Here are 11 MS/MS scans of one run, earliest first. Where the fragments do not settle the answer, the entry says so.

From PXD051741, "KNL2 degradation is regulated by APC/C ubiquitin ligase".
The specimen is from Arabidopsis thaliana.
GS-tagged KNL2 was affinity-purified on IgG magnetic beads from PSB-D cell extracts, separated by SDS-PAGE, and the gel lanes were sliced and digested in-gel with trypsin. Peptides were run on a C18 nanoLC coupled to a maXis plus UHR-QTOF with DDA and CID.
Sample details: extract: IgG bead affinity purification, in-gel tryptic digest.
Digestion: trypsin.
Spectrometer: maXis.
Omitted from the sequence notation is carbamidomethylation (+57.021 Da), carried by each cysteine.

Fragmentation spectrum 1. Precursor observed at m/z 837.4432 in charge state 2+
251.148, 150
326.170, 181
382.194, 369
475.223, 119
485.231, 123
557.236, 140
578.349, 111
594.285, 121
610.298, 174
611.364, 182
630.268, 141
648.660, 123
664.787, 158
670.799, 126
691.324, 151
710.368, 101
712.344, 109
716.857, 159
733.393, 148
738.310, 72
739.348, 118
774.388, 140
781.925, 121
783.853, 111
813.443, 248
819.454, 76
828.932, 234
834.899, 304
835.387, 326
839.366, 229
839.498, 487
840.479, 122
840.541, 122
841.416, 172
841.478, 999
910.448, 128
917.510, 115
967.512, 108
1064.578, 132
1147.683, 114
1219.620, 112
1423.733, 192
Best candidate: IHMEVVEPQPNRPK
Match confidence: good, 90%
Chemical formula: C73H120N22O21S; Bonds covered: 4 of 13; Neutral mass: 1672.872 Da
Interpreted peaks: 382.194 [b3]; 828.932 [precursor-NH3^2]; 1423.733 [y12]; 611.364 [y5]; 610.298 [b5]; 251.148 [b2]; 1064.578 [y9]; 819.454 [y7-NH3]

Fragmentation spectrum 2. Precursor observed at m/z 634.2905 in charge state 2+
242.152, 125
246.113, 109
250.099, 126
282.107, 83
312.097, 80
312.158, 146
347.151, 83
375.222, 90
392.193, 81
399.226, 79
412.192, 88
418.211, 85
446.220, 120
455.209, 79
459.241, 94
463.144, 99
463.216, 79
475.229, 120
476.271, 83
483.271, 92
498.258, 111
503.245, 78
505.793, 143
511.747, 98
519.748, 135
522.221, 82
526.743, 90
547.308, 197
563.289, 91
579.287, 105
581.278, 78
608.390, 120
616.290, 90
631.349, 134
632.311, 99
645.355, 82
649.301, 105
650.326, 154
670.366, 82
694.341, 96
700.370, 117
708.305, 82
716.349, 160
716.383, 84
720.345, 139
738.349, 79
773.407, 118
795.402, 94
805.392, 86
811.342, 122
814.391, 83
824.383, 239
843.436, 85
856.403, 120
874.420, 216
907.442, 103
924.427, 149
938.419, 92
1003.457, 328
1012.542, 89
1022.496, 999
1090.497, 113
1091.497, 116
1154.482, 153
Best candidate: LSEDEM[+15.9949]ATIDK
Match confidence: good, 90%
Chemical formula: C51H86N12O23S; Bonds covered: 7 of 10; Neutral mass: 1266.566 Da
Interpreted peaks: 1003.457 [y9-CH4SO]; 547.308 [y5]; 1154.482 [y10]; 312.158 [b3-H2O]; 694.341 [y6]; 459.241 [y4-NH3]; 938.419 [y8]; 375.222 [y3]; 412.192 [y7^2]; 476.271 [y4]

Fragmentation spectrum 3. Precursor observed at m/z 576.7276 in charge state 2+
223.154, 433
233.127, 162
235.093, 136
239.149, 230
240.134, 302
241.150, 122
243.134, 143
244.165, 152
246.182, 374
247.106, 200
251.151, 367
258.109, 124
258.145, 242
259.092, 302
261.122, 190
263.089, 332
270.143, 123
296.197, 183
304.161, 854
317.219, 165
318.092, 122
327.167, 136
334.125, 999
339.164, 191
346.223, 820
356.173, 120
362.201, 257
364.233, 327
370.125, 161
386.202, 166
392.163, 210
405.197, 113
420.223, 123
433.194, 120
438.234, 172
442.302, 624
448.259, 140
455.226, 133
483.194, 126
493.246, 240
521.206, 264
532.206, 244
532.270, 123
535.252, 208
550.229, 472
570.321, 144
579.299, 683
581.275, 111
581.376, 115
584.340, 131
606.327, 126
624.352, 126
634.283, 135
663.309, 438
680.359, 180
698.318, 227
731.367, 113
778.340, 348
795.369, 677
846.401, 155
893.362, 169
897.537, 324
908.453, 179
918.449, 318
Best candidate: GDSDDIMDER
Match confidence: good, 90%
Chemical formula: C43H69N13O22S; Bonds covered: 5 of 9; Neutral mass: 1151.441 Da
Interpreted peaks: 304.161 [y2]; 550.229 [y4]; 663.309 [y5]; 778.340 [y6]; 893.362 [y7]

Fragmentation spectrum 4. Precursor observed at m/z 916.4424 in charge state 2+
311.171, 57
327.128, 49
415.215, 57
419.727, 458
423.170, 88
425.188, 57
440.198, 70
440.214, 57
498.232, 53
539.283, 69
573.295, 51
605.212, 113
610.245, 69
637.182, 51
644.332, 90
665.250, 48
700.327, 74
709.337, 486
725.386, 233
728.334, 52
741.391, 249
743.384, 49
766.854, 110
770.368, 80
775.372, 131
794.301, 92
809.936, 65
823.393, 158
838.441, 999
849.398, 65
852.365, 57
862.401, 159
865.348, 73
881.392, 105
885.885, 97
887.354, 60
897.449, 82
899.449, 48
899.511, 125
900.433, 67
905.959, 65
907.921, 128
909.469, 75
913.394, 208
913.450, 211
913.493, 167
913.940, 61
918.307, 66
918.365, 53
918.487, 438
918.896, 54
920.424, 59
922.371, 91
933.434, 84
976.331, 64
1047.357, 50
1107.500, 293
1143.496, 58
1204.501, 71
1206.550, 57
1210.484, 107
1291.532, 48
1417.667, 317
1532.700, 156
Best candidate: SVIDPNVSSASQNQTER
Match confidence: firm, 99%
Chemical formula: C73H122N24O31; Bonds covered: 8 of 16; Neutral mass: 1830.870 Da
Interpreted peaks: 709.337 [y13^2]; 1417.667 [y13]; 1107.500 [y10]; 725.386 [b7]; 862.401 [y7]; 823.393 [y15^2]; 1532.700 [y14]; 775.372 [y6]; 907.921 [precursor-NH3^2]; 766.854 [y14^2]; 933.434 [y8]; 700.327 [y13-H2O^2]; 311.171 [PNV internal]; 415.215 [b4]; 1206.550 [y11]; 440.214 [IDPN internal]; 327.128 [DPN internal]; 899.449 [b9]
Likely interfering peptide: MYQGAGGEAGGPGASGM[+15.9949]DDDAPPASGGAGPK [z=3] - 423.170 [b3]; 573.295 [y7]; 644.332 [y8]; 741.391 [y9]; 838.441 [y10]; 865.348 [b9]; 922.371 [b10]; 1204.501 [b14]; 1291.532 [b15]

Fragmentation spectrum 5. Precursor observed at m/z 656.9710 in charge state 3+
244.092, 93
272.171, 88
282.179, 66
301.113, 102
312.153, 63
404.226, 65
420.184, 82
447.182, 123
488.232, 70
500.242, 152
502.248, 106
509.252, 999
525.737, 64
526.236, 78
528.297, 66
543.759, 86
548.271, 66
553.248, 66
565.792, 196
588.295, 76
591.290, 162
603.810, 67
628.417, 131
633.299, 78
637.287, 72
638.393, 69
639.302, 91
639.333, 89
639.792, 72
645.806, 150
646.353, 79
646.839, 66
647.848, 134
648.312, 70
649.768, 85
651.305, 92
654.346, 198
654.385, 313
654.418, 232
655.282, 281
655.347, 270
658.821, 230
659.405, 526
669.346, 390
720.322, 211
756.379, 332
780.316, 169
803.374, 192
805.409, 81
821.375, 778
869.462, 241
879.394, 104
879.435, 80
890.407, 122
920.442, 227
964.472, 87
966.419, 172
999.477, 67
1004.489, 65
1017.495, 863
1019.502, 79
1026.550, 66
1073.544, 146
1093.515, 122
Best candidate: RAEMVSESISVEDQTCK
Match confidence: good, 90%
Chemical formula: C78H133N23O32S2; Bonds covered: 6 of 16; Neutral mass: 1967.891 Da
Interpreted peaks: 803.374 [b7]; 966.419 [y8]; 780.316 [y6]; 890.407 [b8]; 502.248 [b9^2]; 879.394 [y7]; 651.305 [precursor-NH3^3]; 488.232 [b4]

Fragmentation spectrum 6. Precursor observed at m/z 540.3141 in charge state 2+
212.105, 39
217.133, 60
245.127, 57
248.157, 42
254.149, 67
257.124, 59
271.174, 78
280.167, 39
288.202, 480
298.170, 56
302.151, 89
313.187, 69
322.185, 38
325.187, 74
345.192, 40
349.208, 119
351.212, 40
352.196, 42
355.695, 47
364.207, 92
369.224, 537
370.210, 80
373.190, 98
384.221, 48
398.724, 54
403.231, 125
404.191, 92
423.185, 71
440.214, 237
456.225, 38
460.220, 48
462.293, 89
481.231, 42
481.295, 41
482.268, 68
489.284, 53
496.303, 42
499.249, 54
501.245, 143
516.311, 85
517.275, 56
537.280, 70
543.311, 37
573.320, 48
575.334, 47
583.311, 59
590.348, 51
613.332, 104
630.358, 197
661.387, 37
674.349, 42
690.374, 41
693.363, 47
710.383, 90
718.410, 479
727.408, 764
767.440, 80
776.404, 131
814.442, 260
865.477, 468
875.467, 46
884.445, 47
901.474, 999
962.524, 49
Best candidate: NVVAIVDPPR
Match confidence: good, 90%
Chemical formula: C48H82N14O14; Bonds covered: 3 of 9; Neutral mass: 1078.614 Da
Interpreted peaks: 369.224 [y3]; 767.440 [y7]; 313.187 [b3]; 384.221 [b4]; 352.196 [y3-NH3]; 351.212 [y3-H2O]

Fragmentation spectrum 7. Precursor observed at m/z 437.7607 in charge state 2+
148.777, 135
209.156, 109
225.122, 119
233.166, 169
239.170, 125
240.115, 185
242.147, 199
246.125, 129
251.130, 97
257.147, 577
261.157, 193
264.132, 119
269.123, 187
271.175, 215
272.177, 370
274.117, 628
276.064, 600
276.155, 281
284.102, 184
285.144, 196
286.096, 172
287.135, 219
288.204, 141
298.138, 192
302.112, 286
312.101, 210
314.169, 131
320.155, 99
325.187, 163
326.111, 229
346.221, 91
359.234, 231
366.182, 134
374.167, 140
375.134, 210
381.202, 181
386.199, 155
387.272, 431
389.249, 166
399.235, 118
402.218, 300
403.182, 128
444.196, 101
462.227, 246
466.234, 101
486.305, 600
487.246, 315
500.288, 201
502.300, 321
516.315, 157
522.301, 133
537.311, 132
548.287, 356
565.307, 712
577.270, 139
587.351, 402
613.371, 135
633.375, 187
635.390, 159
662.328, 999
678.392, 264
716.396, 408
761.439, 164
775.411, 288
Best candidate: LQFPTLR
Match confidence: good, 90%
Chemical formula: C41H67N11O10; Bonds covered: 5 of 6; Neutral mass: 873.507 Da
Interpreted peaks: 486.305 [y4]; 271.175 [y2-NH3]; 242.147 [b2]; 633.375 [y5]; 389.249 [y3]; 761.439 [y6]; 288.204 [y2]; 225.122 [b2-NH3]

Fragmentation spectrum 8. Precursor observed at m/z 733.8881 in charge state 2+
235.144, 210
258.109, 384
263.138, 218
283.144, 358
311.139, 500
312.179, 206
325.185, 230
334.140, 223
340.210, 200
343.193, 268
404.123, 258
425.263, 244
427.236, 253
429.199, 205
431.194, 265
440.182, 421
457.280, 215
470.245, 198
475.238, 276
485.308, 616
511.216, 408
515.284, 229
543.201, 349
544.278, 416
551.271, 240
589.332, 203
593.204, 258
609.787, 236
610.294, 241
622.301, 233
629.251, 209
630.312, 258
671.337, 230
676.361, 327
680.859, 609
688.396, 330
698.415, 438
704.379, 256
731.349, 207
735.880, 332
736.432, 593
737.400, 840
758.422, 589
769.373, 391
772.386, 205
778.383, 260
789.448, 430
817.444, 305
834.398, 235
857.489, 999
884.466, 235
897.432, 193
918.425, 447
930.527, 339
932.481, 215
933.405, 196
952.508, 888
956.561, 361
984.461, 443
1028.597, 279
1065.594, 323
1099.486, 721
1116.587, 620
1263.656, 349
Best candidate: FYEAVVCLPLQK
Match confidence: firm, 99%
Chemical formula: C69H107N15O18S; Bonds covered: 6 of 11; Neutral mass: 1465.762 Da
Interpreted peaks: 857.489 [y7]; 485.308 [y4]; 758.422 [y6]; 311.139 [b2]; 440.182 [b3]; 511.216 [b4]; 956.561 [y8]; 283.144 [a2]; 610.294 [b5]; 470.245 [VCLP internal]

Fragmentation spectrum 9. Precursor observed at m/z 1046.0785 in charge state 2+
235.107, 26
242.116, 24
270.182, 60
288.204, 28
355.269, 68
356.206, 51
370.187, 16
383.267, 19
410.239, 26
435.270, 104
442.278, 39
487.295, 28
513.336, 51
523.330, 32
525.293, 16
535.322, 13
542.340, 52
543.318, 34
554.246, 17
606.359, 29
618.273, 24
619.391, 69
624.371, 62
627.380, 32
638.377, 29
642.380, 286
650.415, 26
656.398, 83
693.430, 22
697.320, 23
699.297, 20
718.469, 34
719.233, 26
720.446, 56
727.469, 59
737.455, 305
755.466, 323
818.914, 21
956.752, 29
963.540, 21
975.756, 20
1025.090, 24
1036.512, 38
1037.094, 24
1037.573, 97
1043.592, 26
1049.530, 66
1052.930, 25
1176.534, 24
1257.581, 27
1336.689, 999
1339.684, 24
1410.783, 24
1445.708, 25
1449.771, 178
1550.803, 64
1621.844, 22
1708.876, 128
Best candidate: LVGLSATLPNYEDVALFLR
Match confidence: firm, 99%
Chemical formula: C97H155N23O28; Bonds covered: 10 of 18; Neutral mass: 2090.142 Da
Interpreted peaks: 1336.689 [y11]; 755.466 [b8]; 737.455 [b8-H2O]; 642.380 [b7]; 1449.771 [y12]; 1708.876 [y15]; 435.270 [y3]; 1037.573 [precursor-NH3^2]; 619.391 [y5]; 355.269 [a4]; 1550.803 [y13]; 624.371 [b7-H2O]; 270.182 [b3]; 727.469 [a8]; 718.469 [y6]; 523.330 [b6-H2O]; 288.204 [y2]; 1621.844 [y14]; 383.267 [b4]

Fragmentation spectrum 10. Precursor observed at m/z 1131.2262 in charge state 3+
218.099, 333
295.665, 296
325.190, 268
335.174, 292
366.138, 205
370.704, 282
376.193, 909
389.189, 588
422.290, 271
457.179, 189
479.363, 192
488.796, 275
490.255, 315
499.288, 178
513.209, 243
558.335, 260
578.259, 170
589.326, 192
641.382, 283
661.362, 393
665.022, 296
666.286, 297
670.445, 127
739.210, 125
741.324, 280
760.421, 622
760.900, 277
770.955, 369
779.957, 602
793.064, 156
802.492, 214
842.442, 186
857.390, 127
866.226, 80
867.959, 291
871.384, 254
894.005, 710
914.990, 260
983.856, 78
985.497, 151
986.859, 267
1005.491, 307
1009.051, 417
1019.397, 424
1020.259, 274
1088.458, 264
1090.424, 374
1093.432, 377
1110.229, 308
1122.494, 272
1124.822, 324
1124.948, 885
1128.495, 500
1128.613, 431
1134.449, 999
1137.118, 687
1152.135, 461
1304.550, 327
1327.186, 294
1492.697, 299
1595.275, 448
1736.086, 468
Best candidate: ALLLLGLSSGPDHPDVAATFINVAMM[+15.9949]YQDMGK
Match confidence: tentative, 40%
Alternatives: ALLLLGLSSGPDHPDVAATFINVAM[+15.9949]MYQDMGK, speculative, 20%
The site of the modification is ambiguous.
Neutral mass: 3390.657 Da
Interpreted peaks, assuming the first: 1595.275 [y30-H2O^2]; 1019.397 [y8]; 1090.424 [y9]; 335.174 [y3]; 741.324 [y6]; 914.990 [b19^2]; 578.259 [y5]

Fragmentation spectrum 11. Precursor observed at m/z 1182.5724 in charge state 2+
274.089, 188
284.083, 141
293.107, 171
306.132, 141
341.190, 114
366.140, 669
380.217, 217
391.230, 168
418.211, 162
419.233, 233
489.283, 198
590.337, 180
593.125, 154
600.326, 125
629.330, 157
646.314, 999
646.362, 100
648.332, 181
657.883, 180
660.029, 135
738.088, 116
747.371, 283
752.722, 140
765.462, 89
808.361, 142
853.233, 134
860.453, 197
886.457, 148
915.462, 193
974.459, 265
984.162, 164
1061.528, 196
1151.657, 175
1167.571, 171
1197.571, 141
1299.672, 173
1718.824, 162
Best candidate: ASFLPFFDELSSYLTPMWGR
Match confidence: good, 90%
Chemical formula: C113H158N24O30S; Bonds covered: 5 of 19; Neutral mass: 2363.130 Da
Interpreted peaks: 646.314 [y5]; 747.371 [y6]; 419.233 [b4]; 860.453 [y7]; 1167.571 [b10]; 1718.824 [b15]; 1197.571 [y10]